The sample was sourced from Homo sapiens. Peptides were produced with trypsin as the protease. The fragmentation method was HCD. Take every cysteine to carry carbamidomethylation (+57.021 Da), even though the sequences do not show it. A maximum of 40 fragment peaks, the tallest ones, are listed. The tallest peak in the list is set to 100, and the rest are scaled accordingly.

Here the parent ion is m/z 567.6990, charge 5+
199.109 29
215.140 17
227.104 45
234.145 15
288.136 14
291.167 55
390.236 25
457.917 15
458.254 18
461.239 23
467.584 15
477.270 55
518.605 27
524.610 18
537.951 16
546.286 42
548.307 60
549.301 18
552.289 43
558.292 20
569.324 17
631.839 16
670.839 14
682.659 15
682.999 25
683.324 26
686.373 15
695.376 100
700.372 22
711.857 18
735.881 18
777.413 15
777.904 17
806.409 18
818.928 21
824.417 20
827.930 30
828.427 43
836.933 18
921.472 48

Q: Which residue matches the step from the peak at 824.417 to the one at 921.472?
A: Between the peaks lies a gap of 97.055, matching proline (P), for which the residue mass is 97.053.

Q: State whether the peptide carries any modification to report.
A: No, there is none to report.

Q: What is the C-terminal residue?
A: Lysine (K).

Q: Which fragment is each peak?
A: int(PE-CO) (199.109), b2 (215.140), int(PE) (227.104), y2 (234.145), y3 (291.167), y4 (390.236), y9++ (461.239), y5 (477.270), b14+++ (524.610), y6 (548.307), b15+++ (558.292), b11++ (631.839), y7 (695.376), b12++ (700.372), b13++ (735.881), b14-H2O++ (777.413), b14-NH3++ (777.904), y8-H2O (806.409), y8 (824.417), b15-H2O++ (827.930), b15-NH3++ (828.427), b15++ (836.933), y9 (921.472)

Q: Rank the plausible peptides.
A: TIKDVFHNHGIHATTIQPEFASVGSK
Estimated confidence: 0.99
Other candidates: -

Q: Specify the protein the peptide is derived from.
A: Proton-coupled zinc antiporter SLC30A1 (SLC30A1, Q9Y6M5), residues 402 to 427.

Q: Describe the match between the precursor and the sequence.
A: The m/z should be 567.6975 in theory, so the error is +2.6 ppm.